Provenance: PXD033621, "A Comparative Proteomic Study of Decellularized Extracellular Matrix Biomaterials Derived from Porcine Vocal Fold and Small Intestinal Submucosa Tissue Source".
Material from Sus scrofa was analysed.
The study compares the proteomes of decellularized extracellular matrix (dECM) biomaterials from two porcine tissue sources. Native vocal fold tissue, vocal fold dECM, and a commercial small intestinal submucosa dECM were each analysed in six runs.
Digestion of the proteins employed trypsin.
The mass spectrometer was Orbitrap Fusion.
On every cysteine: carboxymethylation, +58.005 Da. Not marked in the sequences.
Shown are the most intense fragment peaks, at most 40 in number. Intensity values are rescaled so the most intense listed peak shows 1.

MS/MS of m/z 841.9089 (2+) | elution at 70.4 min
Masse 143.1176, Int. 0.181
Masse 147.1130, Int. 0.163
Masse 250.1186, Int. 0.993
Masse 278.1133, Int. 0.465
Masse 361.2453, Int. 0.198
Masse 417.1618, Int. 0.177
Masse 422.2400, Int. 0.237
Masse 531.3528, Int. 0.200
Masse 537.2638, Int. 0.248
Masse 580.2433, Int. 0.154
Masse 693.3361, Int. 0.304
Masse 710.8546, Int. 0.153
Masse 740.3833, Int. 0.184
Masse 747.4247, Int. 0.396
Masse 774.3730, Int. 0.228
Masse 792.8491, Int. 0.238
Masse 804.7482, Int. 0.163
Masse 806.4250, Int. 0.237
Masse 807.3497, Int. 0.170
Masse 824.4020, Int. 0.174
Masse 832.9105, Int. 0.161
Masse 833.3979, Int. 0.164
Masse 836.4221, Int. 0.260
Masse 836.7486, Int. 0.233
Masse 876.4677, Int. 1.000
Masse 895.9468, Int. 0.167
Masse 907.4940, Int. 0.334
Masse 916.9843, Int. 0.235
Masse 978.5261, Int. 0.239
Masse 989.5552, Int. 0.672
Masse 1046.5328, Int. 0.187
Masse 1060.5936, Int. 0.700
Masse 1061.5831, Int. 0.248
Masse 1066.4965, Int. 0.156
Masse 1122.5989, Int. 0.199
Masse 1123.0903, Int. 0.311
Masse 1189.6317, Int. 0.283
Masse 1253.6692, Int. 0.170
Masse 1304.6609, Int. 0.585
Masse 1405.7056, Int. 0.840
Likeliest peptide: NYTDEAIETDGLTIK
Certainty: 99%
Next best: none found
Mods: none | Chemical formula: C72H115N17O29 | Calculated mass: 1681.8047 Da | Mass error: -0.8 ppm | Matched intensity: 58% | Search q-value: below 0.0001
Assignments: y1 147.1130, y3 361.2453, y5 531.3528, y7 747.4247, y8 876.4677, y9 989.5552, y10 1060.5936, y11 1189.6317, y12 1304.6609, y13 1405.7056, b2 278.1133, b7 807.3497, a2 250.1186, parent-18^2 832.9105, parent-17^2 833.3979, internal TDEA 417.1618